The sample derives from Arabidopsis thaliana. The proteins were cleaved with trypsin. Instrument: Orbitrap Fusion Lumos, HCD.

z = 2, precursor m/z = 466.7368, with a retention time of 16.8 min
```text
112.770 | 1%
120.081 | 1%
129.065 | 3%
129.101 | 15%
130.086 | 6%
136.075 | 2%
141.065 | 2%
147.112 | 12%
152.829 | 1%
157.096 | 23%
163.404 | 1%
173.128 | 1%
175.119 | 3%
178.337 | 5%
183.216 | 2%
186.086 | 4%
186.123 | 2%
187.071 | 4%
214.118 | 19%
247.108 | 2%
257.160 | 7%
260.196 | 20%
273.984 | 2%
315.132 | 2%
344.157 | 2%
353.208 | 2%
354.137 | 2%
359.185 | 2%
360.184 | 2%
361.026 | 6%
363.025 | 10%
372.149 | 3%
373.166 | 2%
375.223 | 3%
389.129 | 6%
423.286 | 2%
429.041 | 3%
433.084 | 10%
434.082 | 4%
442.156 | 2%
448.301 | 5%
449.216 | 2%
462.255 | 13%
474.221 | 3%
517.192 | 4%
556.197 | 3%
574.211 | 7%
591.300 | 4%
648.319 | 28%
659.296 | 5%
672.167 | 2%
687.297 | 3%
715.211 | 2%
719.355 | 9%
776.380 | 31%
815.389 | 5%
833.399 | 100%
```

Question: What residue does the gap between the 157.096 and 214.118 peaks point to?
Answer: The distance between the peaks is 57.022, which fits the residue mass of glycine (G), 57.021.

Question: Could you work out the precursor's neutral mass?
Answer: The neutral mass is 931.459 Da, from (m/z − 1.00728) × 2.

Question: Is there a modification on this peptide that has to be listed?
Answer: No modifications to list.

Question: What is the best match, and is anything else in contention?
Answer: VGGAGESDIK, very strong

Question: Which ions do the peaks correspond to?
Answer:
129.065	int GA
129.101	a2
130.086	y1-NH3
147.112	y1
157.096	b2
186.086	int GGA
186.123	a3
187.071	int GE
214.118	b3
260.196	y2
315.132	int GAGE
360.184	y7(2+)
375.223	y3
389.129	int GESD
462.255	y4
591.300	y5
648.319	y6
719.355	y7
776.380	y8
815.389	y9-H2O
833.399	y9

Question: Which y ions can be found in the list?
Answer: y1, y2, y3, y4, y5, y6, y7, y8 and y9.

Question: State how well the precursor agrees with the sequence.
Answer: The calculated value is m/z 466.7378, and the resulting error is -2.2 ppm.

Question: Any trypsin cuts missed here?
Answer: Missed sites: 0.